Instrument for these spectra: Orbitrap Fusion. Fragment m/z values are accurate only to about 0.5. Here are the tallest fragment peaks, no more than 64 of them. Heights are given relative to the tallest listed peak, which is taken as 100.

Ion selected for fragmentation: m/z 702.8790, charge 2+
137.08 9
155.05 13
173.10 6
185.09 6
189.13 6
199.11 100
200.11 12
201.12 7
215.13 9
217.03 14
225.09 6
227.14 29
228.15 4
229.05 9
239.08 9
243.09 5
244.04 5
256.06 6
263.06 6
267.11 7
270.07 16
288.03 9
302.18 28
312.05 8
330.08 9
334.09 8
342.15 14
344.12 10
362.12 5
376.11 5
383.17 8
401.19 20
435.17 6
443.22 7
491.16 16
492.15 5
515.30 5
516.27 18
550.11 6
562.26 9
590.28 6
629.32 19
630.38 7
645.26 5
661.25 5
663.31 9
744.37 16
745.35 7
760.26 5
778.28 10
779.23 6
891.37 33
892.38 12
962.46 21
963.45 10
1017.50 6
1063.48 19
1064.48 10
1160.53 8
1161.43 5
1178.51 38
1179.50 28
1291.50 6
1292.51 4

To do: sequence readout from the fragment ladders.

The precursor, m/z 702.8790 with charge state 2+, has neutral mass 1403.743 Da.

The y-ion series, read from the C-terminus, with a start of 19.018 (water plus a proton):
y(n) 155.05: +136.03 = a gap of unknown composition
y(n) 302.18: +147.13 = F
y(n) 401.19: +99.01 = V
y(n) 516.27: +115.08 = D
y(n) 629.32: +113.05 = L/I
y(n) 744.37: +115.05 = D
y(n) 891.37: +147.00 = F
y(n) 962.46: +71.09 = A
y(n) 1063.48: +101.02 = T
y(n) 1178.51: +115.03 = D
y(n) 1291.50: +112.99 = L/I
What is left from the last y ion to MH+: 113.25 = L/I

b ladder as read from the N-terminus, with a proton (1.007) as the base:
b2 227.14: +226.13 = a gap that fits E + P, or L/I + L/I (order open)
b3 342.15: +115.01 = D
b4 443.22: +101.07 = T
b6 661.25: +218.03 = a gap that fits A + F, or A + M(+15.99), or M + S (order open)

From these steps alone: LLDTAFDLDVF<136.03>. I and L are not distinguished.

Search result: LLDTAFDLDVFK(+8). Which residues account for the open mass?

K(+8) accounts for the 136.03 gap (calc. 136.109).
Total: 1403.743 Da calculated, 1403.743 Da from the precursor.

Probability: 99%
Fragment assignments:
199.11  a2
1178.51  y10
891.37  y7
227.14  b2
1179.50  y10 isotope
302.18  y2
962.46  y8
401.19  y3
1063.48  y9
629.32  y5
516.27  y4
744.37  y6
342.15  b3
155.05  y1
892.38  y7 isotope
963.45  y8 isotope
1064.48  y9 isotope
137.08  y1-H2O
1160.53  y10-H2O
383.17  y3-H2O
443.22  b4
630.38  y5 isotope
745.35  y6 isotope
1291.50  y11
661.25  b6
1292.51  y11 isotope